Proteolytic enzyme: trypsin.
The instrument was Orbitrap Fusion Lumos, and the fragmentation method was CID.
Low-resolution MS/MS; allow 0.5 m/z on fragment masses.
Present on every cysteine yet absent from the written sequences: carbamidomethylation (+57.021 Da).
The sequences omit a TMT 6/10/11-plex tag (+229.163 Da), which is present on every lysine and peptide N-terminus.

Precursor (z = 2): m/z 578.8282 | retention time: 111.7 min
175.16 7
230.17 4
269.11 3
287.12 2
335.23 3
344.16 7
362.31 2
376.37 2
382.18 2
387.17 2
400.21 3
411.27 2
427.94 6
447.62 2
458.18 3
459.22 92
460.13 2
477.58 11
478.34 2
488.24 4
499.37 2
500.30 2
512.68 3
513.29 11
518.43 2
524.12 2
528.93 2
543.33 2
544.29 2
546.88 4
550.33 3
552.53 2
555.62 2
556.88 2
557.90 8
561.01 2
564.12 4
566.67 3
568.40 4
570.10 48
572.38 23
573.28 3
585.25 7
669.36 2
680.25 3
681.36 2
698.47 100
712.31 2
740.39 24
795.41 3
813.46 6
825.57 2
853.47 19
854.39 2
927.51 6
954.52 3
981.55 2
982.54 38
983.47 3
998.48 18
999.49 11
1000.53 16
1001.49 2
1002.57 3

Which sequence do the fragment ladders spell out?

The 2+ precursor at m/z 578.8282 corresponds to a neutral mass of 1155.642 Da.

y-ion series, C-terminus onward, starting at 19.018 (water plus a proton):
y1 175.16: +156.14 = R
y 488.24: +313.08 = a gap that this step does not resolve
y 585.25: +97.01 = P
y 698.47: +113.22 = L/I
y 813.46: +114.99 = D
How far from the last y ion to MH+? 343.19 = N with the terminal +229.16

Beginning at a proton (1.007), read the b ions from the N-terminus:
b1 344.16: +343.15 = N with the terminal +229.16
b2 459.22: +115.06 = D
b3 572.38: +113.16 = L/I
b4 669.36: +96.98 = P
b5 740.39: +71.03 = A
b6 853.47: +113.08 = L/I
b7 982.54: +129.07 = E
The last b ion falls 156.10 short of MH+ minus water, which corresponds to R

NDLPALER is the matched peptide, and its calculated mass is 1155.645 Da. The masses do not tell L from I, so that choice is not read from the ladders.

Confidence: 99%
Marked peaks: 698.47: y6, 459.22: b2, 570.10: precursor-H2O²⁺, 982.54: b7, 740.39: b5, 572.38: b3, 853.47: b6, 585.25: y5, 344.16: b1, 175.16: y1, 813.46: y7, 488.24: y4, 573.28: b3 M+1, 400.21: y3-NH3, 954.52: a7, 983.47: b7 M+1, 795.41: y7-H2O, 287.12: y2-NH3, 544.29: a3, 460.13: b2 M+1, 669.36: b4, 854.39: b6 M+1